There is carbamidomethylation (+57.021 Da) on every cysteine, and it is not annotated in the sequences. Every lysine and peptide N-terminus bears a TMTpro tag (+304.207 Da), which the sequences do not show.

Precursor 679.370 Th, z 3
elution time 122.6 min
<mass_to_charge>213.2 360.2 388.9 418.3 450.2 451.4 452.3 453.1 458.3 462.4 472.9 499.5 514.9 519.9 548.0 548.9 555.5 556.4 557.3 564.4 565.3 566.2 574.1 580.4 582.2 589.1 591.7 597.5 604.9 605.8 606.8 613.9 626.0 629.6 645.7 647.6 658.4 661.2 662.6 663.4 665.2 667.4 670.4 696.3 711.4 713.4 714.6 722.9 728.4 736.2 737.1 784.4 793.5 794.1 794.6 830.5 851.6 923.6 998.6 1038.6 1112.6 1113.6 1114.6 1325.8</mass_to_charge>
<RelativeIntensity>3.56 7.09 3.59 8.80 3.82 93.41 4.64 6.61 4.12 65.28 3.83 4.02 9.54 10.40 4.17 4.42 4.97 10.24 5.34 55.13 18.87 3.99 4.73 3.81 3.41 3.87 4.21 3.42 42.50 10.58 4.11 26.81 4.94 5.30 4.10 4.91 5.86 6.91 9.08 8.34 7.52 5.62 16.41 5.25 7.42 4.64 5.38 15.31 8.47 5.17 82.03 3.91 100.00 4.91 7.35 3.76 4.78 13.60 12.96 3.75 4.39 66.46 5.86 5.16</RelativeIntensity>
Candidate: IFGDNFDPDFIK
Confidence in the match: almost certain, 99%
Modifications: only the fixed ones | Cleavages seen: 7 of 11 | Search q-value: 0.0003 | Source protein: Serine/threonine-protein kinase Sgk3 (Sgk3, Q9ERE3) | Protein positions: 77-88 | Protein's organism: Mus musculus
Identified fragments: 451.4 (y1); 564.4 (y2); 711.4 (y3); 923.6 (y5); 462.4 (y5++); 1038.6 (y6); 519.9 (y6++); 418.3 (b1); 851.6 (b5); 998.6 (b6); 1113.6 (b7); 1325.8 (b9); 737.1 (b10++); 793.5 (b11++); 452.3 (y1 iso1); 1114.6 (b7 iso1)

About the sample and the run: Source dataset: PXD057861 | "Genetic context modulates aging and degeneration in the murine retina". The sample was taken from Mus musculus. Experimental condition: material: retina; mixed conditions: nine mouse strains at 4, 12 and 18 months, both sexes, plus pooled carrier channel. The proteins were cleaved with trypsin. Fragmentation was carried out by CID, with Orbitrap Eclipse as the instrument. Fragment tolerance: 0.5 m/z.